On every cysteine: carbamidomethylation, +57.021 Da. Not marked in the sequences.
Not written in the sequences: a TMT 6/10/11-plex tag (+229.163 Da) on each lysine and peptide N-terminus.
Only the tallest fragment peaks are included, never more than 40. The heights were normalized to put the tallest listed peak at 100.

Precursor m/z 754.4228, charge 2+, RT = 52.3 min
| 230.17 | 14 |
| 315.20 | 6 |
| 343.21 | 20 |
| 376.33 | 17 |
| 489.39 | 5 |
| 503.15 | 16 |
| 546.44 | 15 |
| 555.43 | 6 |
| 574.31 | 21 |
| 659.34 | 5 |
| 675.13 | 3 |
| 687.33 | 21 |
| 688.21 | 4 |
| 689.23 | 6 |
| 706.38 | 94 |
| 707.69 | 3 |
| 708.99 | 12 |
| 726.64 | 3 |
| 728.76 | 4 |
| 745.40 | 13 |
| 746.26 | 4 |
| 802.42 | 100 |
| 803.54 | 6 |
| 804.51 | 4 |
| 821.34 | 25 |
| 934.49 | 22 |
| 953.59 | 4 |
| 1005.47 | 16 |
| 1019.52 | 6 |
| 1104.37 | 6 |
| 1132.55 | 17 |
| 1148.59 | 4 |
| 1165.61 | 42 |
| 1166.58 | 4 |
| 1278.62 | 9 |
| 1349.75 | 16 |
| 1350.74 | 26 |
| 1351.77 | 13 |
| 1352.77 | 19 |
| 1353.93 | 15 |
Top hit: ICALDCGLK
Chance of being right: 99%
PTMs: only the fixed ones | Elemental formula: C59[13C]8H116N14[15N]2O18S2 | Explained intensity: 74% | Bond coverage: 8 of 8 | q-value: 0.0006 | Protein match: Multifunctional protein CAD (Cad, B2RQC6) | Order taken from the database: none
Peak identities: 802.42 [b5]; 706.38 [y4]; 1165.61 [y8]; 821.34 [y5]; 934.49 [y6]; 574.31 [b3]; 687.33 [b4]; 343.21 [b1]; 1132.55 [b8]; 376.33 [y1]; 1005.47 [y7]; 503.15 [b2 or y7^2]; 546.44 [y3]; 745.40 [p-H2O^2]; 1019.52 [b7]; 689.23 [y4-NH3]; 315.20 [a1]; 489.39 [y2]; 659.34 [a4]; 688.21 [b4 13C]; 1148.59 [y8-NH3]; 1166.58 [y8 13C]

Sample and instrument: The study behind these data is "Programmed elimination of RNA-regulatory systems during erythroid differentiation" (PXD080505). Species in the dataset: Homo sapiens and Mus musculus. Experimental condition: material: sorted blood reticulocytes; method: TMT multiplexed, SPS-MS3 with FAIMS; fraction: BPRP fraction 12. Protease: trypsin. MS/MS fragmentation: CID. Fragment tolerance: 0.5 m/z.